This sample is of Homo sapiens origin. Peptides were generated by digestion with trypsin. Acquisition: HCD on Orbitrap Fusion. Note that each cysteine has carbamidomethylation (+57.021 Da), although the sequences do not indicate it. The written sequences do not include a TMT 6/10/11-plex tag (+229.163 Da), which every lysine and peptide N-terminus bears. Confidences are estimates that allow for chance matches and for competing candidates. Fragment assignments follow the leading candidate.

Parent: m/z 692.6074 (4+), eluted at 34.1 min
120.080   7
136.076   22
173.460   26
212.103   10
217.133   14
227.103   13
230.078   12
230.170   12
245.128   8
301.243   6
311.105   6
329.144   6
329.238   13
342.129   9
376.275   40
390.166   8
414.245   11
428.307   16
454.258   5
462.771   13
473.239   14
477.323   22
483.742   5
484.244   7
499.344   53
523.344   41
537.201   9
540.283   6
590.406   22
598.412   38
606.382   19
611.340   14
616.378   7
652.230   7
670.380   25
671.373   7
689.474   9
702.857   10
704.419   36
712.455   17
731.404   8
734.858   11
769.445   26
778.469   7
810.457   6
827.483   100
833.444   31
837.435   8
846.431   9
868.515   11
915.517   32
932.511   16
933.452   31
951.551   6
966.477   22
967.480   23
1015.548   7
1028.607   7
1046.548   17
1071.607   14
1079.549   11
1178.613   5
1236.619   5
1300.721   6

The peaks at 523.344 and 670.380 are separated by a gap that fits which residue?
The interval measures 147.036 and matches methionine (M) with oxidation, residue mass 147.035.

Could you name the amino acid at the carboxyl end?
It is lysine (K).

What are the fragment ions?
y1+ = 376.28, y2+ = 523.34, y3+ = 670.38, y4+ = 833.44, y5+ = 932.51, y6+ = 1079.55, y9++ = 734.86, b1+ = 329.24, b2+ = 428.31, b3+ = 499.34, b4+ = 598.41, b5+ = 712.46, b6+ = 827.48, b8+ = 1071.61, y3-CH4SO+ = 606.38, y4-CH4SO+ = 769.45, y5-CH4SO+ = 868.52, y6-CH4SO+ = 1015.55, y7-CH4SO+ = 1178.61, y9-CH4SO++ = 702.86, b6-NH3+ = 810.46, a1+ = 301.24, internal PF-CO = 217.13, internal PE = 227.10, internal ND = 230.08, internal PF = 245.13, internal YM(ox) = 311.11, internal VND = 329.14, internal DPE = 342.13, internal PEY = 390.17, internal DPFI = 473.24, internal PEYM(ox) = 537.20, F immonium = 120.08, Y immonium = 136.08, tag ion = 230.17

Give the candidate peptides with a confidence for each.
VVAVNDPFIDPEYM(ox)VYM(ox)FK
Match confidence: 0.99
Other possibilities: -
Likely co-fragmented peptide: AFYPEEISSMVLTK (3+, m/z 691.72): y2+ = 477.32, y3+ = 590.41, b3+ = 611.34, y4+ = 689.47, b5+ = 837.44, b6+ = 966.48